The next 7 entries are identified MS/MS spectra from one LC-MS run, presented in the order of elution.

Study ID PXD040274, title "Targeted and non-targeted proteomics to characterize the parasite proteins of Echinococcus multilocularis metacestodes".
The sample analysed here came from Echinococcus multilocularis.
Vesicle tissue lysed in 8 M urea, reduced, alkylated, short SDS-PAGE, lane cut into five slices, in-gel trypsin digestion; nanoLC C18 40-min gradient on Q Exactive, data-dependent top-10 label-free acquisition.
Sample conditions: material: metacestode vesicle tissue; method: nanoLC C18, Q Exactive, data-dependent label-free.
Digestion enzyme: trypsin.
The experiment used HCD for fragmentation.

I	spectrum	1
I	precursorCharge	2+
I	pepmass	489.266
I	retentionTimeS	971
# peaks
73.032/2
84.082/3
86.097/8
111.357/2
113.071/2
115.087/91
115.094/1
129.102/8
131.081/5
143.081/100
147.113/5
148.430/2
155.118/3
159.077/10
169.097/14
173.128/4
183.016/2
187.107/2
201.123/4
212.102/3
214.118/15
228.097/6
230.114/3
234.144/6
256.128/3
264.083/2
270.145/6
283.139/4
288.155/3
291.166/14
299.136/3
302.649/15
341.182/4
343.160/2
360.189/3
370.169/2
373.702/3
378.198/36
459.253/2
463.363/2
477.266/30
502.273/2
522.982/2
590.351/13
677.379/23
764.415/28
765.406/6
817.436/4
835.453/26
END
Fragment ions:
84.08 Imm-K-NH3
86.10 Imm-L/I
115.09 a2
129.10 y1-H2O
131.08 int. AS-CO
143.08 b2
147.11 y1
159.08 int. AS
169.10 int. VS-H2O
173.13 int. SI-CO
187.11 int. VS
201.12 int. SI
212.10 int. AAS-H2O
214.12 b3
230.11 int. AAS
234.14 y2
270.15 int. SSI-H2O
283.14 b4-H2O
288.16 int. SSI
291.17 y3
360.19 y4-H2O
370.17 b5-H2O
373.70 y8-H2O++
378.20 y4
459.25 y5-H2O
477.27 y5
590.35 y6
677.38 y7
764.42 y8
817.44 y9-H2O
835.45 y9
Interpretation: AAASSIVSGSK
Estimated probability: 99%
Next best: none in contention
Chemical formula: C40H72N12O16; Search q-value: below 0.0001; Protein's organism: Echinococcus multilocularis

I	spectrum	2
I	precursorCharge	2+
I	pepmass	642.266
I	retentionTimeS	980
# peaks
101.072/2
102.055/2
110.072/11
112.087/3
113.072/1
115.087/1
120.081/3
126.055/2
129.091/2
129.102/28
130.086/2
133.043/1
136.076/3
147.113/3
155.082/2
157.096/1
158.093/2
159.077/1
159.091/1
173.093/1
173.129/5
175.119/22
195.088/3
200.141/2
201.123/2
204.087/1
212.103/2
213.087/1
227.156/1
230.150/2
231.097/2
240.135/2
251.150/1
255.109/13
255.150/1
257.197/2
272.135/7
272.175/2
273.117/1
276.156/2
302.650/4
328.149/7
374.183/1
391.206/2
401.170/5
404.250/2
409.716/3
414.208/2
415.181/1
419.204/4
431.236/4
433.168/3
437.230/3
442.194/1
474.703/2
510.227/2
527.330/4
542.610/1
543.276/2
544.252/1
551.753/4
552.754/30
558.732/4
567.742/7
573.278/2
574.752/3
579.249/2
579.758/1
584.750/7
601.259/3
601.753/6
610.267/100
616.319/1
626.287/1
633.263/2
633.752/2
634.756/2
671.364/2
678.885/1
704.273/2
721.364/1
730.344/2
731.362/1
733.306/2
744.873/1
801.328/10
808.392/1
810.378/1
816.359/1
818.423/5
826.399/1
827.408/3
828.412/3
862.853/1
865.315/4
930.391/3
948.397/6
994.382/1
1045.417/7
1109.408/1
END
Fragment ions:
112.09 Imm-R-NH3
120.08 Imm-F
133.04 Imm-C(cam)
158.09 y1-NH3
175.12 y1
255.11 b2-NH3
272.14 b2
273.12 y2-NH3
391.21 a3
401.17 y7-CH4SO++
419.20 b3
433.17 y7++
552.75 y9-CH4SO++
573.28 b5
584.75 y9++
610.27 precursor-CH4SO++
633.26 precursor-H2O++
633.75 precursor-NH3++
704.27 y6-CH4SO
733.31 b6
801.33 y7-CH4SO
865.32 y7
930.39 b8-CH4SO
948.40 y8-CH4SO
994.38 b8
1045.42 b9-CH4SO
1109.41 b9
Interpretation: DRFPGC[Carbamidomethyl]M[Oxidation]NDR
Estimated probability: 99%
Next best: none in contention
Chemical formula: C50H78N18O18S2; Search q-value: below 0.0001

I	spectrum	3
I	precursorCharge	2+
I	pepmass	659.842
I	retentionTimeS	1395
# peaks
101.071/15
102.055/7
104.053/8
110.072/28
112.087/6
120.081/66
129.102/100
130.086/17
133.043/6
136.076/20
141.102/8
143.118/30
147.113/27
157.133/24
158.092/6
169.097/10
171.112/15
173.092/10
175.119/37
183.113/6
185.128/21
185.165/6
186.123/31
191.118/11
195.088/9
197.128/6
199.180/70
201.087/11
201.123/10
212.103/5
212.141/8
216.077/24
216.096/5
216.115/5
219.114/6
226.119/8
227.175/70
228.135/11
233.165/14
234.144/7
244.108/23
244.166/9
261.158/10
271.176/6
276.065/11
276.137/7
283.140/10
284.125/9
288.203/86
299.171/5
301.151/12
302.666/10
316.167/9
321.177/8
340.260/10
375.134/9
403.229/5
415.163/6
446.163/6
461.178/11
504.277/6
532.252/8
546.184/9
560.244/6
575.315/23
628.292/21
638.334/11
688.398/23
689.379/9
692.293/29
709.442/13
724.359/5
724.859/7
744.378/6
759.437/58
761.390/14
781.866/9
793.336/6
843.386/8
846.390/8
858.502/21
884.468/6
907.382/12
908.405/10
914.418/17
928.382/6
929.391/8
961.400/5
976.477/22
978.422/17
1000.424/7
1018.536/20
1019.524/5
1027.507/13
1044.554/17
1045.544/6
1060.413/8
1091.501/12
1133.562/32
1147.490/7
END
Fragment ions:
112.09 Imm-R-NH3
133.04 Imm-C(cam)
158.09 y1-NH3
169.10 b2-NH3
175.12 y1
186.12 b2
271.18 y2-NH3
283.14 b3-H2O
284.13 b3-NH3
288.20 y2
301.15 b3
375.13 int. DC[Carbamidomethyl]V
403.23 y3
461.18 b4
504.28 y4
532.25 a5
560.24 b5
575.32 y5
688.40 y6
744.38 b7
759.44 y7
858.50 y8
1018.54 y9
1133.56 y10
Interpretation: GKDC[Carbamidomethyl]VAIATDLR
Estimated probability: 99%
Next best: none in contention
Chemical formula: C54H95N17O19S; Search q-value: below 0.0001; Protein's organism: Echinococcus multilocularis

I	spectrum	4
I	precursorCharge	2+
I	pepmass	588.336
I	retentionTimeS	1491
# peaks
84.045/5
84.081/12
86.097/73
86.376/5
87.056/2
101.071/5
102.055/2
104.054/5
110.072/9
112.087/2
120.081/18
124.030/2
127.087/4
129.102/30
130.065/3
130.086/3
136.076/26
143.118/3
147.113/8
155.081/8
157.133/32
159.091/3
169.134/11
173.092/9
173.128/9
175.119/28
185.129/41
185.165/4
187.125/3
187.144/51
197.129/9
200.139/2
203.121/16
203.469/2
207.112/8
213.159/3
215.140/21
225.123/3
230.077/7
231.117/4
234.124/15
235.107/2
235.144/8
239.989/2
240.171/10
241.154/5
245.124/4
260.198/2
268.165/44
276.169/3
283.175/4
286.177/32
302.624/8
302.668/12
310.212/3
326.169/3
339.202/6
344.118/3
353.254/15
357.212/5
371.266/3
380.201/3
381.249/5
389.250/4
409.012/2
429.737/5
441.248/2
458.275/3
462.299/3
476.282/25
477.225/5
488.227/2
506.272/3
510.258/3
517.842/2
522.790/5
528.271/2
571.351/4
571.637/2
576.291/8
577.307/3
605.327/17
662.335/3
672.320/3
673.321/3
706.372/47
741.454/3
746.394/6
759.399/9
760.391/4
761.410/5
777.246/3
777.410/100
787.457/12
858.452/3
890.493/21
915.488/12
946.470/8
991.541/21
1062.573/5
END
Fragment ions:
84.05 Imm-E-H2O
86.10 Imm-L/I
102.06 Imm-E
112.09 Imm-R-NH3
155.08 int. AT-H2O
157.13 a2
173.09 int. AT
175.12 y1
185.13 b2
187.14 int. TI-CO
197.13 int. TI-H2O
215.14 int. TI
268.17 b3-H2O
286.18 b3
357.21 int. ATIA
380.20 y7-H2O++
381.25 b4-H2O
389.25 y3
458.28 y4-H2O
476.28 y4
522.79 y10-H2O++
605.33 y5
706.37 y6
759.40 y7-H2O
777.41 y7
890.49 y8
991.54 y9
1062.57 y10
Interpretation: LATIATESTLR
Estimated probability: 99%
Next best: none in contention
Chemical formula: C50H90N14O18; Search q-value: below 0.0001; Protein's organism: Echinococcus multilocularis

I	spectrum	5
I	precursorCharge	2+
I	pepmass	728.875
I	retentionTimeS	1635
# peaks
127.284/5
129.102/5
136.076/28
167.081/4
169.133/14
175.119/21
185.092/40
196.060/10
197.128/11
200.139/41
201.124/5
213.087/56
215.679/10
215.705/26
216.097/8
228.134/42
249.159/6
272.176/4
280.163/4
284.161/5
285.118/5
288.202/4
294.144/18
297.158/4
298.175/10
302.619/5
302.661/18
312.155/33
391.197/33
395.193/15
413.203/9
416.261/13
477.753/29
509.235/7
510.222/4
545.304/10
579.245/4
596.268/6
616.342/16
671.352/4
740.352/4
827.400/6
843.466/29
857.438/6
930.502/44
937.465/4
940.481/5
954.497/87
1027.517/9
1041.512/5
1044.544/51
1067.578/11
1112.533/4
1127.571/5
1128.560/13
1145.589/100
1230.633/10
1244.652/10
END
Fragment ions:
169.13 int. PV-CO
175.12 y1
185.09 a2
197.13 int. PV
200.14 int. IN-CO
201.12 int. VT
213.09 b2
216.10 int. TN
228.13 int. IN
280.16 int. PVT-H2O
284.16 a3
288.20 y2
294.14 b3-H2O
298.18 int. PVT
312.16 b3
395.19 b4-H2O
413.20 b4
416.26 y3
509.24 b5-H2O
510.22 b5-NH3
545.30 y4
596.27 b6-H2O
616.34 y5
671.35 y12++
843.47 y7
930.50 y8
1027.52 y9-NH3
1044.54 y9
1127.57 y10-H2O
1128.56 y10-NH3
1145.59 y10
1244.65 y11
Interpretation: DPVTNSINAEQLR
Estimated probability: 99%
Next best: none in contention
Chemical formula: C60H101N19O23; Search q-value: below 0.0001; Protein's organism: Echinococcus multilocularis

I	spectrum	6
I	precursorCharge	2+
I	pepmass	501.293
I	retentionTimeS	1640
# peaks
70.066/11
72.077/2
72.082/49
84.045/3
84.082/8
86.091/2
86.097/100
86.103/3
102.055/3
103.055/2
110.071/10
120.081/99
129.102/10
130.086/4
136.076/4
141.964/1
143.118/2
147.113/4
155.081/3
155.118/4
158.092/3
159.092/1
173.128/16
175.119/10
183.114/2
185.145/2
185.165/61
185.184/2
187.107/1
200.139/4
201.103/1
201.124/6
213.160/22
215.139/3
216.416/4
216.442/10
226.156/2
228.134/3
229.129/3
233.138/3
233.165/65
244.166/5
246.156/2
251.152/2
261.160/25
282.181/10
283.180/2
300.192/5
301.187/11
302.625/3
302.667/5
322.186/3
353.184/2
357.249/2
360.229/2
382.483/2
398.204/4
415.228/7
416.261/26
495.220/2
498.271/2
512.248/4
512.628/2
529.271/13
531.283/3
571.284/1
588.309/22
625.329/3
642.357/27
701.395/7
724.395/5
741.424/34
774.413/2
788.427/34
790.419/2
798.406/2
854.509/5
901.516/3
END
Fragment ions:
70.07 Imm-P
72.08 Imm-V
84.08 Imm-K-NH3
86.10 Imm-L/I
120.08 Imm-F
129.10 y1-H2O
130.09 y1-NH3
147.11 y1
155.08 int. GP
200.14 int. LN-CO
226.16 y2-H2O
228.13 int. LN
233.17 a2
244.17 y2
261.16 b2
301.19 y3
360.23 b3
398.20 y4-NH3
415.23 y4
512.25 y5-NH3
529.27 y5
625.33 y6-NH3
642.36 y6
701.40 b6
724.40 y7-NH3
741.42 y7
854.51 y8
Interpretation: FLVLNNGPK
Estimated probability: 99%
Next best: none in contention
Chemical formula: C47H76N12O12; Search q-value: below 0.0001; Protein's organism: Echinococcus multilocularis
Likely also present: VLSIGDGIAR, charge 2, m/z 500.79; its peaks: y1 175.12, b2 213.16, y2 246.16, b3 300.19, y4 416.26, y6 588.31, y8 788.43

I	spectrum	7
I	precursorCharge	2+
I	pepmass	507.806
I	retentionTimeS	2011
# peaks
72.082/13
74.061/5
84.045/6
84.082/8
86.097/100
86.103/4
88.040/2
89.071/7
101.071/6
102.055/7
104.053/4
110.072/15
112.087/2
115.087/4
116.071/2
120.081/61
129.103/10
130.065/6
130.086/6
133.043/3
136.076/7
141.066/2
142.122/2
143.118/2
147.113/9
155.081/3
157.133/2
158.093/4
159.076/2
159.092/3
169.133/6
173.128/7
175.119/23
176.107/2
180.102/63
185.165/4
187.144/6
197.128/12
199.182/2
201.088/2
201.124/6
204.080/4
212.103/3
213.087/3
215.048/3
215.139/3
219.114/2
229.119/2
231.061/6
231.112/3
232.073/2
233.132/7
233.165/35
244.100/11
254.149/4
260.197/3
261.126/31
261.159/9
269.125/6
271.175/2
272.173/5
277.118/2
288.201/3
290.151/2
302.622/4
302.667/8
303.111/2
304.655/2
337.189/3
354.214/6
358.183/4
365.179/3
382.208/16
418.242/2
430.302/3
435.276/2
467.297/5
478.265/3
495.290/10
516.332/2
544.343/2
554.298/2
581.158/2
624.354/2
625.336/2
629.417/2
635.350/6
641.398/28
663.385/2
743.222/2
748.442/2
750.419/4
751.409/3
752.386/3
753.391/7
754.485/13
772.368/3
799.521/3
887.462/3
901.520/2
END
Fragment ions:
84.08 Imm-K-NH3
86.10 Imm-L/I
104.05 Imm-M
129.10 y1-H2O
130.09 y1-NH3
147.11 y1
197.13 b2-CH4SO
233.13 a2
260.20 y2
261.13 b2
269.13 int. PNG
358.18 int. M[Oxidation]IP
382.21 int. IPNG
430.30 y4
495.29 int. PNGLI
544.34 y5
641.40 y6
754.49 y7
901.52 y8
Interpretation: LM[Oxidation]IPNGLIK
Estimated probability: 99%
Next best: none in contention
Chemical formula: C46H83N11O12S; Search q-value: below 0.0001; Protein's organism: Echinococcus multilocularis